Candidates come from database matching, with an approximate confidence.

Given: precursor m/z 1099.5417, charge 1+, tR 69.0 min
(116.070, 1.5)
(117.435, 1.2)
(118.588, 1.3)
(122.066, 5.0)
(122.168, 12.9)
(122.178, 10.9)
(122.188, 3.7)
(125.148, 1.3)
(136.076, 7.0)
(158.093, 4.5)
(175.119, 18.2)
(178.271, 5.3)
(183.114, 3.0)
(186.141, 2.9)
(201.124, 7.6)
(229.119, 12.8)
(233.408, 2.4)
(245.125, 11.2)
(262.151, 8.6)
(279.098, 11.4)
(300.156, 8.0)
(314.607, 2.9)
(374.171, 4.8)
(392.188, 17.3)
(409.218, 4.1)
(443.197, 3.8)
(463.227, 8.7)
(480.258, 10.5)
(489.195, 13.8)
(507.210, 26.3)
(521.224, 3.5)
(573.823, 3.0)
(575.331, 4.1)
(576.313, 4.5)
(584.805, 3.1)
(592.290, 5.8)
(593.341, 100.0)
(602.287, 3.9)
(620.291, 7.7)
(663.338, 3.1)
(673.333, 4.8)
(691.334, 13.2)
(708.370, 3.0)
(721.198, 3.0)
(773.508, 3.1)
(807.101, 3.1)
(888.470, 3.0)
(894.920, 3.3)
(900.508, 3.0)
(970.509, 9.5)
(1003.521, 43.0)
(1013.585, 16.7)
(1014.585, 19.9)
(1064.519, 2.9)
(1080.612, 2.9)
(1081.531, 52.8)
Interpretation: EVYDIAFSR
Certainty: very strong, 99%
Formula: C50H74N12O16
Mass error: -0.1 ppm
Matched intensity: 64%
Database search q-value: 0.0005
From protein: DDB1- and CUL4-associated factor 7 (DCAF7, P61962)
Residues: 176-184
Measured neutral mass: 1098.534 Da
Order not fixed by the main ion series: none
Peak annotations:
- Imm-Y, 136.08
- y1, 175.12
- a2, 201.12
- b2, 229.12
- y2, 262.15
- internal YD, 279.10
- internal DIA, 300.16
- b3, 392.19
- y3, 409.22
- y4-NH3, 463.23
- y4, 480.26
- b4-H2O, 489.20
- b4, 507.21
- y5-H2O, 575.33
- y5-NH3, 576.31
- y5, 593.34
- b5-H2O, 602.29
- b5, 620.29
- a6, 663.34
- b6, 691.33
- y6, 708.37
- y8, 970.51
- parent-H2O, 1081.53

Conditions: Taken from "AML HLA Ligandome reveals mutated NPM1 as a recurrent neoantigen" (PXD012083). The sample analysed here came from Homo sapiens. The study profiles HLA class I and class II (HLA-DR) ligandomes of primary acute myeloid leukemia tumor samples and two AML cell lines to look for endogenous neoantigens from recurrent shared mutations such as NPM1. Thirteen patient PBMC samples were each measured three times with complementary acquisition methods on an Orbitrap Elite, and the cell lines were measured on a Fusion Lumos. Experimental condition: clinical group: acute myeloid leukemia; extract: HLA-bound peptides (immunoprecipitation). Sample preparation did not include digestion with a protease. Fragmented using HCD.